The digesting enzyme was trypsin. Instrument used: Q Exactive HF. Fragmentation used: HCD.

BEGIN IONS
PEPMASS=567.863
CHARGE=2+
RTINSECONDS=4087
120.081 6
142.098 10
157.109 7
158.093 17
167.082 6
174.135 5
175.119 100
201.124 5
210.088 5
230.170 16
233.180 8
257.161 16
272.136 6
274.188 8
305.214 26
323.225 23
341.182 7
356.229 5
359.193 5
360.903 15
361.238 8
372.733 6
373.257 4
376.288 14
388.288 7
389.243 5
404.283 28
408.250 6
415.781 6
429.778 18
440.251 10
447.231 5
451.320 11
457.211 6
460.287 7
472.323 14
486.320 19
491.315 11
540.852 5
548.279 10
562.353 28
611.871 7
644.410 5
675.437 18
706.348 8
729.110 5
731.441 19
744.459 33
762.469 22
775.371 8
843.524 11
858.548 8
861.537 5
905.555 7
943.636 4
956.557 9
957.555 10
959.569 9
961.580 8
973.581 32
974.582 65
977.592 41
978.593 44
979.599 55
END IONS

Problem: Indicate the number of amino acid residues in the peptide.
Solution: Its length is 8 residues.

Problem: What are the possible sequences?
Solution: [+304.2071]-VSALSVVR [near certain]

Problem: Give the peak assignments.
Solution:
175.119  y(1)
744.459  b(5)-H2O
404.283  b(1)
562.353  b(3)
305.214  intact tag
762.469  b(5)
731.441  y(7)
675.437  b(4)
158.093  y(1)-NH3
257.161  y(2)-NH3
376.288  a(1)
491.315  b(2)
843.524  b(6)-H2O
274.188  y(2)
460.287  y(4)
157.109  y(1)-H2O
644.410  y(6)
359.193  int(SALS)
861.537  b(6)
356.229  y(3)-NH3
373.257  y(3)

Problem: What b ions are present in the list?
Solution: b1, b2, b3, b4, b5 and b6.